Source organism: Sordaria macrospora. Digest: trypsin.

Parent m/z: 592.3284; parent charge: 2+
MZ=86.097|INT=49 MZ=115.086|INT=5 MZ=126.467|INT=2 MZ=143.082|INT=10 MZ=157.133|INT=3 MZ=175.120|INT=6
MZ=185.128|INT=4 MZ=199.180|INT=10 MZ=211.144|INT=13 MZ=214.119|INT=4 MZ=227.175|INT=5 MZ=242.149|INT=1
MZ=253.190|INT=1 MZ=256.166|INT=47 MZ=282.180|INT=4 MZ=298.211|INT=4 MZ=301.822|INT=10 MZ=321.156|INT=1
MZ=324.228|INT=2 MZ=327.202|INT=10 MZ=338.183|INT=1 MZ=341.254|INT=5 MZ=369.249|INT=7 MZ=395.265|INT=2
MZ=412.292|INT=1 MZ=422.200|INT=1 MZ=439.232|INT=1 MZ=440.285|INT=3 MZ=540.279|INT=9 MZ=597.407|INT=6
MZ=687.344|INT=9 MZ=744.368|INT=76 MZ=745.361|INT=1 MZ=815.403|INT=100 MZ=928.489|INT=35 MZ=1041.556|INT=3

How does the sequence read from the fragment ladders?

Neutral precursor mass: 1182.642 Da, from m/z 592.3284 at charge 2+.

y series, read from the C-terminus, beginning at water plus a proton (19.018):
y1 175.120: +156.102 = R
y2 338.183: +163.063 = Y
y3 439.232: +101.049 = T
y4 540.279: +101.047 = T
y5 687.344: +147.065 = F
y6 744.368: +57.024 = G
y7 815.403: +71.035 = A
y8 928.489: +113.086 = L/I
Last y -> MH+ (whole peptide): 255.16 = tentatively R + V, order unknown

b series, read from the N-terminus, beginning at a proton (1.007):
b2 143.082: +142.075 = a gap consistent with A + A
b3 256.166: +113.084 = L/I
b4 369.249: +113.083 = L/I
b5 440.285: +71.036 = A

Sequence with mass gaps: [142.075 Da]LLAGFTTYR. L = Leu or Ile.

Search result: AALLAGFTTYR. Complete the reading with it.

142.075: AA, 142.074 by calculation
Total: 1182.640 Da calculated, 1182.642 Da from the precursor.

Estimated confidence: 0.99
Fragment assignments: Imm-L/I 86.097 | a2 115.086 | b2 143.082 | internal AL-28 157.133 | y1 175.120 | internal AL 185.128 | internal LL-28 199.180 | internal LL 227.175 | internal LAG 242.149 | b3 256.166 | internal ALL 298.211 | y2-17 321.156 | y2 338.183 | a4 341.254 | b4 369.249 | a5 412.292 | y3-17 422.200 | y3 439.232 | b5 440.285 | y4 540.279 | y5 687.344 | y6 744.368 | y7 815.403 | y8 928.489